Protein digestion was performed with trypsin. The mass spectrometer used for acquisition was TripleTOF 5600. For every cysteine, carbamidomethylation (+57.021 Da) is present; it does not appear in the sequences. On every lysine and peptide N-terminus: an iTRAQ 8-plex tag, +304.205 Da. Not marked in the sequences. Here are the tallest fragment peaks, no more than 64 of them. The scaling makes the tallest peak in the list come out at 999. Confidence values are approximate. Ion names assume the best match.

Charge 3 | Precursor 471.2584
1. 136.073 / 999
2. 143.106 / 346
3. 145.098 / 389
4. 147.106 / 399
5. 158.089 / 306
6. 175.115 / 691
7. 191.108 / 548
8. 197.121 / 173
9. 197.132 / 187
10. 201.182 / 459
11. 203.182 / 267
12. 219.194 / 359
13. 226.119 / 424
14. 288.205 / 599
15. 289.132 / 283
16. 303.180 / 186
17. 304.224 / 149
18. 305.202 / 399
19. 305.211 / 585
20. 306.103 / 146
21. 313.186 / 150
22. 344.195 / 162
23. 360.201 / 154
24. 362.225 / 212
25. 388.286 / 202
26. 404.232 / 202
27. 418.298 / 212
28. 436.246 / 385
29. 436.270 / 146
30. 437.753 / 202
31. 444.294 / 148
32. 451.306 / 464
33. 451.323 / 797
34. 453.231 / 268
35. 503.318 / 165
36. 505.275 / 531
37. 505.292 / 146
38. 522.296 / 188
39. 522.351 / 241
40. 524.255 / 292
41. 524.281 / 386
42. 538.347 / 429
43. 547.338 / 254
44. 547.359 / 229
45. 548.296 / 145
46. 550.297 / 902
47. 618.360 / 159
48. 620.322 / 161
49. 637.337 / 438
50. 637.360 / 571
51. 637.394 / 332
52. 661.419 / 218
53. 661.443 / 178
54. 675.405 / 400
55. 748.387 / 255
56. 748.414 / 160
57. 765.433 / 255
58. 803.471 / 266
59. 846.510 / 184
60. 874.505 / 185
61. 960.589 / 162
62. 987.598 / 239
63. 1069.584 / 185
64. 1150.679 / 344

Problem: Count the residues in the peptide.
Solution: 9 residues long.

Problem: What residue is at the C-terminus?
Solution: R, arginine.

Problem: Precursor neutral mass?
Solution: In daltons, 1410.753, from (m/z − 1.00728) × 3.

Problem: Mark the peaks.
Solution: y3 +FMR (453.231) | y4 +A (524.255) | y5 +L (637.360) | b1 +M (436.246) | b2 +N (550.297) | y1-NH3 (158.089) | y2-NH3 (289.132) | y5-NH3 (620.322) | y6-NH3 (748.387) | a2 (522.296) | tag ion (305.211)

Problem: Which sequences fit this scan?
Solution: MNPQLAFMR (99%)

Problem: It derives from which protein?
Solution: SCP2 domain-containing protein (Ahy_B06g086022, A0A444YWH7), residues 91 to 99.